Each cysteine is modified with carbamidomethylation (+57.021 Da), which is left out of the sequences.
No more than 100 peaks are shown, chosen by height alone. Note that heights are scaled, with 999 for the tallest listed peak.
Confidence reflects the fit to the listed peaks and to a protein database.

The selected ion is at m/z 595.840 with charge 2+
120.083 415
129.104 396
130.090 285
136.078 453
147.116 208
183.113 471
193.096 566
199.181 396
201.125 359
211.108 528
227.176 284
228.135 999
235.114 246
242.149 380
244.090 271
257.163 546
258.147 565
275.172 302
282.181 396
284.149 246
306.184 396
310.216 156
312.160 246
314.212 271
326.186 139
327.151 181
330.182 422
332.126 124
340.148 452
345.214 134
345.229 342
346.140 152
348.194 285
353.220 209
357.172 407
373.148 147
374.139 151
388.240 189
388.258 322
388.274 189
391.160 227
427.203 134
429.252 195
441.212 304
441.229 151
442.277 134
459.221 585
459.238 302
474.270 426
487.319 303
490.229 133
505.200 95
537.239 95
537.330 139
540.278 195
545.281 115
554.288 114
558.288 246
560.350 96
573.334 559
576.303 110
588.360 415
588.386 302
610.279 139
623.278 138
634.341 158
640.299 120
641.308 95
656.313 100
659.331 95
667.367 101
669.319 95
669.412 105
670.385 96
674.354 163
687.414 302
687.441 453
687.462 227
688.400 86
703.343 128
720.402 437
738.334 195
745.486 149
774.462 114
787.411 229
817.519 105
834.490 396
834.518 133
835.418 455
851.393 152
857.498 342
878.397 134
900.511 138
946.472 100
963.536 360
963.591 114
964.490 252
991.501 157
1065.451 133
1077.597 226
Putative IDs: {"LNEFVTVLQK": "99%"}
Modifications: none
Cleavages seen: 9 of 9
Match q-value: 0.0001
Organism: Mus musculus
Measured neutral mass: 1189.665 Da
Peaks accounted for:
147.12 → y1
275.17 → y2
388.26 → y3
487.32 → y4
588.36 → y5
687.44 → y6
834.52 → y7
963.54 → y8
1077.60 → y9
228.14 → b2
357.17 → b3
129.10 → y1-H2O
257.16 → y2-H2O
258.15 → y2-NH3
211.11 → b2-NH3
340.15 → b3-NH3
330.18 → internal FVT-H2O
348.19 → internal FVT
391.16 → internal NEF
490.23 → internal NEFV
120.08 → imm(F)

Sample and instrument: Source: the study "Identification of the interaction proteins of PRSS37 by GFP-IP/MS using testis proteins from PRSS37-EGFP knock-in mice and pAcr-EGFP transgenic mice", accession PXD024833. Biological source: Mus musculus. The sample: material: testis; genotype: PRSS37-EGFP knock-in heterozygous; extract: anti-GFP immunoprecipitation. Digestion of the proteins employed trypsin. These spectra were measured on TripleTOF 5600.